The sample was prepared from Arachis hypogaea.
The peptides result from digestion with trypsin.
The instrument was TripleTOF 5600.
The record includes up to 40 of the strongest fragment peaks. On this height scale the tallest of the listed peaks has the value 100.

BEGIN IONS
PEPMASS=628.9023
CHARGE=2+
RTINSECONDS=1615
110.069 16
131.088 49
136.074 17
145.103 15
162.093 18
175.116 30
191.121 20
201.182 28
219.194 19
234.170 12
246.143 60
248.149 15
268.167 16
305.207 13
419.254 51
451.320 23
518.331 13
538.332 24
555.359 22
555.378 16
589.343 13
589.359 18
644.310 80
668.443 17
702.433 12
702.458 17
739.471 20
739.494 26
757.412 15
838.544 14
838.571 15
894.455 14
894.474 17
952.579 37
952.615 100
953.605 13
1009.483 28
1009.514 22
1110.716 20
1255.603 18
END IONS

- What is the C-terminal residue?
  Arginine, written R.

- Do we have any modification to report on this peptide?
  Yes; an iTRAQ 8-plex tag on the N-terminus.

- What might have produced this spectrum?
  #1 (itraq8)-NVALPGLIR, almost certain

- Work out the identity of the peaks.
  y1 at 175.116 | y5 at 555.359 | y6 at 668.443 | y7 at 739.494 | y8 at 838.544 | b1 at 419.254 | b2 at 518.331 | b3 at 589.359 | b4 at 702.433 | y5-NH3 at 538.332 | b7-NH3 at 952.579 | int. LPG at 268.167